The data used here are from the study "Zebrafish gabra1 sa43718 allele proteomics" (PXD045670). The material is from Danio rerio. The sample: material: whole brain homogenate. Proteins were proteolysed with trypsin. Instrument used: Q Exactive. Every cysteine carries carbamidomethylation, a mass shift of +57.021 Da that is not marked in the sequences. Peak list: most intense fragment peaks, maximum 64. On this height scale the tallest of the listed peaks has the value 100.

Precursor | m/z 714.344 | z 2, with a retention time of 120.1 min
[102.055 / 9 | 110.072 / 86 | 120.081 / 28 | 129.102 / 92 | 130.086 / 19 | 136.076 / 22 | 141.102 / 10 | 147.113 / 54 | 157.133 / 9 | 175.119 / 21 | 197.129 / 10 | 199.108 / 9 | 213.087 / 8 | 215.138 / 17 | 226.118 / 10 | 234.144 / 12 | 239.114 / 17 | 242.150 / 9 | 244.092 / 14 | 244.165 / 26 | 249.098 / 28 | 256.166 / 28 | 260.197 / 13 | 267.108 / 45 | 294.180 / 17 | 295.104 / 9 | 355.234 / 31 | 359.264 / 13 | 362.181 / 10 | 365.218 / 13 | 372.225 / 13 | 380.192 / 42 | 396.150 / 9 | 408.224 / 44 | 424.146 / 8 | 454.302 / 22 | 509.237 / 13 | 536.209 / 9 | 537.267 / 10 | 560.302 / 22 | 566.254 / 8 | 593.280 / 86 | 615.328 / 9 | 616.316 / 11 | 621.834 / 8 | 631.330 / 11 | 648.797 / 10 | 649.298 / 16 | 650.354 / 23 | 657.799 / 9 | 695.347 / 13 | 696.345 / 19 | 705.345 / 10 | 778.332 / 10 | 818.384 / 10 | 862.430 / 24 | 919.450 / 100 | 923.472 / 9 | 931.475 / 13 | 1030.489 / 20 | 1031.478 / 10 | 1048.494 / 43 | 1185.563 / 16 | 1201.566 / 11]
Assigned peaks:
y1: 147.11
y2: 294.18
y4: 408.22
y5: 537.27
y6: 650.35
y8: 862.43
y9: 919.45
y10: 1048.49
y11: 1185.56
y11(2+): 593.28
y12(2+): 657.80
b3: 380.19
b4: 509.24
b5: 566.25
b7: 778.33
y1-H2O: 129.10
y1-NH3: 130.09
y10-H2O: 1030.49
y12-H2O(2+): 648.80
b3-H2O: 362.18
a2: 215.14
internal-PD: 213.09
internal-EH-CO: 239.11
internal-EGG: 244.09
internal-EH-H2O: 249.10
internal-EH: 267.11
internal-EHE: 396.15
imm E: 102.06
imm H: 110.07
imm F: 120.08
Candidate: IEHEGPDLEGGFK
Probability: 99%
Chemical formula: C63H94N16O22 | Explained intensity: 66% | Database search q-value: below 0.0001 | Taxon: Danio rerio | Measured neutral mass: 1426.673 Da | Residues whose order the peaks leave open: P6-D7